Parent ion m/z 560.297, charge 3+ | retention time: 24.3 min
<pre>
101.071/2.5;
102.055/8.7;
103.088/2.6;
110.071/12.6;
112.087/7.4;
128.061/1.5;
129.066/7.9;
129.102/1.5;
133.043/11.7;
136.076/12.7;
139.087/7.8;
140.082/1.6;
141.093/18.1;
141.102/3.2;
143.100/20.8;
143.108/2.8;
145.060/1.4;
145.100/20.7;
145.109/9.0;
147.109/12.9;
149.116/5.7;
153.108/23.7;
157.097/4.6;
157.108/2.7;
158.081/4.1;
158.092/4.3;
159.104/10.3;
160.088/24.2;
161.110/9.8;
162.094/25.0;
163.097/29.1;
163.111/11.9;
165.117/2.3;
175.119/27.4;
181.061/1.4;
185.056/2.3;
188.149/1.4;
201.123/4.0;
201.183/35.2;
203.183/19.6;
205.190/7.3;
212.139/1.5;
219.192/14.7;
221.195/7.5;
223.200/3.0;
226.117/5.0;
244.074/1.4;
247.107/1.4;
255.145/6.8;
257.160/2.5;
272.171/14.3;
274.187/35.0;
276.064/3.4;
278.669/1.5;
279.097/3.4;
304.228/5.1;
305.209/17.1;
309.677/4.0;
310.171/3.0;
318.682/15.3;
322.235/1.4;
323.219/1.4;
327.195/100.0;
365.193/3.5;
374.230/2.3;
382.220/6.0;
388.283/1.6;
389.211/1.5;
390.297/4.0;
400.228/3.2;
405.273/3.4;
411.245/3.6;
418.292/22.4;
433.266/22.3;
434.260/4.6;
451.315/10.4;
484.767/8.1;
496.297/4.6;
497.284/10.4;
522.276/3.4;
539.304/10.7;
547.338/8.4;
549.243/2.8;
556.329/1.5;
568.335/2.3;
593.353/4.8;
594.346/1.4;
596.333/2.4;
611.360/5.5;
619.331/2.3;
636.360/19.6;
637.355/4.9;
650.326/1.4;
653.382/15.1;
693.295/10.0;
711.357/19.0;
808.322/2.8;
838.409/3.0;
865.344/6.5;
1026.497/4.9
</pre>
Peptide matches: {"[iTRAQ8plex]-QYDISDPQRPR": 0.99}
Modifications: an iTRAQ 8-plex tag on the N-terminus | Elemental formula: C65[13C]7H115N22[15N]O23 | Share of listed intensity explained: 35% | Cleavages seen: 7 of 10 | From protein: Methanethiol oxidase (SELENBP1, Q13228) | Protein positions: 334-344 | Protein's organism: Homo sapiens | Measured neutral mass: 1677.869 Da
Assignments: immonium Q at 101.07 | immonium R-17 at 112.09 | immonium Y at 136.08 | y1-18 at 157.11 | y1-17 at 158.09 | y1 at 175.12 | y2-17 at 255.15 | y2 at 272.17 | y4(2+) at 278.67 | y5-17(2+) at 318.68 | y5(2+) at 327.20 | internal-PQR at 382.22 | a1 at 405.27 | y3-17 at 411.25 | b1 at 433.27 | y8(2+) at 484.77 | y4-17 at 539.30 | y4 at 556.33 | a2 at 568.34 | b2 at 596.33 | y5-17 at 636.36 | y5 at 653.38 | b3 at 711.36 | y7-17 at 838.41 | b6 at 1026.50

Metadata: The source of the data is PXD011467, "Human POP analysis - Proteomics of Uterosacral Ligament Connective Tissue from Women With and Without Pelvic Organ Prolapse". Sample: Homo sapiens. Protein cleavage by trypsin. Spectra from Q Exactive.